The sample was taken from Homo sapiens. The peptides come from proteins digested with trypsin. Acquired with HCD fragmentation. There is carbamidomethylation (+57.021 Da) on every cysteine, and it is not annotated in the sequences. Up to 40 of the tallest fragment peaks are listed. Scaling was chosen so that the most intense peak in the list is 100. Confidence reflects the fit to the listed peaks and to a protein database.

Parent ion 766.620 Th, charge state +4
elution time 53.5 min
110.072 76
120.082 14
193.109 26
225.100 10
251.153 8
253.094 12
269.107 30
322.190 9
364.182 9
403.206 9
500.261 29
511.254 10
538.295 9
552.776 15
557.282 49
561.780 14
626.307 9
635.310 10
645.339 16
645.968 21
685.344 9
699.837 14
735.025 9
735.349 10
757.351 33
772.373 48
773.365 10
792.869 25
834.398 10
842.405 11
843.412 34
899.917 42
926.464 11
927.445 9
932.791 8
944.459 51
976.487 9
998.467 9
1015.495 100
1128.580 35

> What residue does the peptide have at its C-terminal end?
Arginine, symbol R.

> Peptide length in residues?
32 residues long.

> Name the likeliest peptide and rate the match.
HMLRPAGGGGSTFEDAVDHLATASQGPGGGGR
Match probability: 99%

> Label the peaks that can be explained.
403.206 y5 | 500.261 y6 | 557.282 y7 | 685.344 y8 | 772.373 y9 | 843.412 y10 | 944.459 y11 | 1015.495 y12 | 1128.580 y13 | 269.107 b2 | 538.295 b4 | 511.254 b11++ | 561.780 b12++ | 635.310 b13++ | 699.837 b14++ | 757.351 b15++ | 792.869 b16++ | 842.405 b17++ | 899.917 b18++ | 645.968 b19+++ | 998.467 y12-NH3 | 364.182 b3-H2O | 552.776 b12-H2O++ | 626.307 b13-H2O++ | 225.100 int DH-CO | 251.153 int HL | 253.094 int DH | 322.190 int HLA | 110.072 immonium H | 120.082 immonium F

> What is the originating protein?
TBC1 domain family member 25 (TBC1D25, Q3MII6), residues 469 to 500.

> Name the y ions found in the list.
y5, y6, y7, y8, y9, y10, y11, y12 and y13.

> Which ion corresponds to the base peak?
The signal at m/z 1015.495 is annotated y12: the last 12 residues (ATASQGPGGGGR), charge 1+.